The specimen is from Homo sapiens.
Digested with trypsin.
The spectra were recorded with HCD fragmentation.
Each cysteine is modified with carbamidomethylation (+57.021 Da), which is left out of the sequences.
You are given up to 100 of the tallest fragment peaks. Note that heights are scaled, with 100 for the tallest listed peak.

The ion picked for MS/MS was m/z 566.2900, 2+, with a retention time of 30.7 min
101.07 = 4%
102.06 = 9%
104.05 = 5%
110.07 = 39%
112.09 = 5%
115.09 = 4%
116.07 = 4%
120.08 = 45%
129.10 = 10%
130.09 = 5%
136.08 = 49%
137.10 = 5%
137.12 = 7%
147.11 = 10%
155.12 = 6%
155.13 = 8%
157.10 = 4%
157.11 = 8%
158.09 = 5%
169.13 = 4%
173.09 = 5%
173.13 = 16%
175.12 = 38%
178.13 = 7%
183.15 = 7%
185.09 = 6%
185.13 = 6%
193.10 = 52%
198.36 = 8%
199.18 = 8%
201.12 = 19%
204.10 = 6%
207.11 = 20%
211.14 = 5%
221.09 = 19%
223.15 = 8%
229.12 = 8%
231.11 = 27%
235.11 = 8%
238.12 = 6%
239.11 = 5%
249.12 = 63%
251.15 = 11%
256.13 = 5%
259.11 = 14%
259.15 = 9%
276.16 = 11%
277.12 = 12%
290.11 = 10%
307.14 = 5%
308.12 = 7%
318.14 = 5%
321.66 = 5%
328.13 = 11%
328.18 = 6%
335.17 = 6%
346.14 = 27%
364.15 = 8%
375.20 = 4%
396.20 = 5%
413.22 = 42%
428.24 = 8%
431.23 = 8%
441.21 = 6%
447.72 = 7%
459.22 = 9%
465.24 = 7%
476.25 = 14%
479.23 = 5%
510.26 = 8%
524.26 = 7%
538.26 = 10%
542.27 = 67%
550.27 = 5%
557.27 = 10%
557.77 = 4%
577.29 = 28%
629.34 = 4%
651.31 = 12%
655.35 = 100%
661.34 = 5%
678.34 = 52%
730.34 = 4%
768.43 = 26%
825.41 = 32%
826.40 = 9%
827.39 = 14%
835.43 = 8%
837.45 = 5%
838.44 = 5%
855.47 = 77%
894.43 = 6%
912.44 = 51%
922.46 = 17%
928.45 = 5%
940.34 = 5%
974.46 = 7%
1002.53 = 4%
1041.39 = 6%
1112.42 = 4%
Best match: EFSIIEHTR 99%
Monoisotopic mass: 1130.5720 Da; Matched intensity: 49%; Bond coverage: 8 of 8; From protein: Outer kinetochore KNL1 complex subunit KNL1 (KNL1, Q8NG31); Protein positions: 151-159; Organism: Homo sapiens; Precursor neutral mass: 1130.565 Da
Annotation: 102.06 (a1), 110.07 (imm(H)), 112.09 (imm(R-NH3)), 120.08 (imm(F)), 157.11 (y1-H2O), 158.09 (y1-NH3), 173.13 (int(SI-CO)), 175.12 (y1), 201.12 (int(SI)), 207.11 (int(FS-CO)), 235.11 (int(FS)), 239.11 (int(HT)), 249.12 (a2), 259.11 (b2-H2O), 276.16 (y2), 277.12 (b2), 328.18 (y5++), 346.14 (b3-H2O), 364.15 (b3), 396.20 (y3-NH3), 413.22 (y3), 428.24 (y7++), 459.22 (b4-H2O), 524.26 (y4-H2O), 542.27 (y4), 655.35 (y5), 768.43 (y6), 837.45 (y7-H2O), 838.44 (y7-NH3), 855.47 (y7), 1002.53 (y8)